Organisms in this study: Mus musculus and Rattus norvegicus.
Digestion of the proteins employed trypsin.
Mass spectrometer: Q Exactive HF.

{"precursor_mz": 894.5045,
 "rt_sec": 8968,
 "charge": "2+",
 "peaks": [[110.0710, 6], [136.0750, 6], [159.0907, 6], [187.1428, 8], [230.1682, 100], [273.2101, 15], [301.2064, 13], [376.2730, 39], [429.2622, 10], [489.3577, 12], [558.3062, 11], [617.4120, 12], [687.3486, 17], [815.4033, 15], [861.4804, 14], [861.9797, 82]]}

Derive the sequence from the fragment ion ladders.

The precursor ion (m/z 894.5045, charge 2+) has a neutral mass of 1786.994 Da.

The y series is read from the C-terminus and starts from water plus a proton (19.018):
y1 376.2730: +357.2552 = K(+229.16)
y2 489.3577: +113.0847 = L/I
y3 617.4120: +128.0543 = Q
How far from the last y ion to MH+? 1170.59 = unidentified residues

b ions, from the N-terminus, starting at a proton (1.007):
b1 301.2064: +300.1991 = A with the terminal +229.16
b2 429.2622: +128.0558 = Q
b3 558.3062: +129.0440 = E
b4 687.3486: +129.0424 = E
b5 815.4033: +128.0547 = Q

Joining the ladders at b 815.4033 and y 617.4120: 356.19 = unidentified residues

From these steps alone: [TMT6plex]-AQEEQ(356.19 Da)QLK[TMT6plex]. Read L as L or I.

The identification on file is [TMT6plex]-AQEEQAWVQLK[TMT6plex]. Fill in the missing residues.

356.19 Da is AWV, whose residues add up to 356.185.
Peptide mass: 1786.998 Da (calculated).

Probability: 0.99
Labelled peaks: {"376.2730": "y1+ +K[TMT6plex]", "489.3577": "y2+ +L", "617.4120": "y3+ +Q", "301.2064": "b1+ +[TMT6plex]-A", "429.2622": "b2+ +Q", "558.3062": "b3+ +E", "687.3486": "b4+ +E", "815.4033": "b5+ +Q", "273.2101": "a1+", "159.0907": "imm. W", "230.1682": "intact tag"}